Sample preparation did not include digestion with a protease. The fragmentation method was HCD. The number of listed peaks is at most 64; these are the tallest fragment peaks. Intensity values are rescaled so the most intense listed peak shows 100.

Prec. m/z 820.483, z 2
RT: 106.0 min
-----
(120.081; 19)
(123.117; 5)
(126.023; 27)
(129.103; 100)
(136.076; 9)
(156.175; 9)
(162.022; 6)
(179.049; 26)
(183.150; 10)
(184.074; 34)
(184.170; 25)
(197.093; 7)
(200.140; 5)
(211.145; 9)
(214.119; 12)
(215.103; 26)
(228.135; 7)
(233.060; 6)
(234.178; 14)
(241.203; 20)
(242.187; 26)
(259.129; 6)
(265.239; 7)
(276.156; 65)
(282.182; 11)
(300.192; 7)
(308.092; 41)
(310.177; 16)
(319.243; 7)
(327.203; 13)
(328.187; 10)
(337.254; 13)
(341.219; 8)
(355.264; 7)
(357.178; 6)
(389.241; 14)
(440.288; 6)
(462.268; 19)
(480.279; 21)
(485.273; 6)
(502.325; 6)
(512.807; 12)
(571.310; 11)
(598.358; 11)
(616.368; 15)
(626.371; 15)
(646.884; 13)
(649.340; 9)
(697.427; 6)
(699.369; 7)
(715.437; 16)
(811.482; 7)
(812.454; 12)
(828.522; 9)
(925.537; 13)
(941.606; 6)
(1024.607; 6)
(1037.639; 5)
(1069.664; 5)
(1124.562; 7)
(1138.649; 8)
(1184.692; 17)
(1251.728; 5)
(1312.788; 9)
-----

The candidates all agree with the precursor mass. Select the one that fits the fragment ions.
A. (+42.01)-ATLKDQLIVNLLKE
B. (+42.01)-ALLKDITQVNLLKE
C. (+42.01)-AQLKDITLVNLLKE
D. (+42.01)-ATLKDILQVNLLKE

Candidate A. Count the b and y ions that match: 21 for A, 11 for B, 13 for C and 17 for D.

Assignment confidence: secure, 99%
Assignments:
276.16,y2
215.10,b2
1184.69,y10
310.18,b3-18
715.44,y6
616.37,y5
626.37,b11(2+)
389.24,y3
327.20,int(IVN)
925.54,b8
812.45,b7
512.81,b9(2+)
571.31,b5
598.36,y5-18
328.19,b3
828.52,y7
1312.79,y11
1138.65,b10
341.22,int(NLL)
811.48,p-18(2+)
300.19,a3
699.37,b6
197.09,b2-18
440.29,int(LIVN)
259.13,y2-17
1024.61,b9
502.33,y4
357.18,int(DQL)
697.43,y6-18
941.61,y8
485.27,int(LKDQ)
1251.73,b11
1069.66,y9